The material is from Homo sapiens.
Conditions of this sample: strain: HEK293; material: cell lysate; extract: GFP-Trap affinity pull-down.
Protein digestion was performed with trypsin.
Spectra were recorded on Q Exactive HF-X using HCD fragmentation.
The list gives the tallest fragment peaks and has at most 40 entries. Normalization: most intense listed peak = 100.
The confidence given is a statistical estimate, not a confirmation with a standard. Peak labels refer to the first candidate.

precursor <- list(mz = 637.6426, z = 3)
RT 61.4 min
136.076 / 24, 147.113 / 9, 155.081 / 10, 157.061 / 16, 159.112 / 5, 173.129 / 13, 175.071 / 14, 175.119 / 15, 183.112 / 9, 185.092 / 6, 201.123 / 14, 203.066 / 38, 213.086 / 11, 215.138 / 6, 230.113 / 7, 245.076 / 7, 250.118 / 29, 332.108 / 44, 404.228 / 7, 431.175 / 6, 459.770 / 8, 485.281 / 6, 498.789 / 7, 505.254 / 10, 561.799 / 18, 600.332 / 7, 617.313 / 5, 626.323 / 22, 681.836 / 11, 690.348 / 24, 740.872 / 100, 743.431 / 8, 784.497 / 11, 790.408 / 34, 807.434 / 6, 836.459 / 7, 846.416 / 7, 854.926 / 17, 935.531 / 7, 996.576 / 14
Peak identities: y1 +R = 175.12; y6(2+) = 404.23; y8(2+) +SD = 505.25; y9(2+) +I = 561.80; y10(2+) +E = 626.32; y11(2+) +Q = 690.35; y12(2+) +T = 740.87; y13(2+) +V = 790.41; y14(2+) +E = 854.93; b2 +SD = 203.07; b3 +E = 332.11; b4 +V = 431.18; y10-18(2+) = 617.31; y11-17(2+) = 681.84; y14-17(2+) = 846.42; a2 = 175.07; internal VT-28 = 173.13; internal VT-18 = 183.11; internal VT = 201.12; internal TQ = 230.11; internal DE = 245.08
Suggested sequence: SDEVTQEISDETRVFR
Est. probability: 0.99
Modifications: none
Mass error: +2.2 ppm
Backbone bonds with an ion: 9 of 15
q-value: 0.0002
From protein: Mitogen-activated protein kinase kinase kinase kinase 5 (MAP4K5, Q9Y4K4)
Protein positions: 797-812
Taxon: Homo sapiens
Observed mass: 1909.906 Da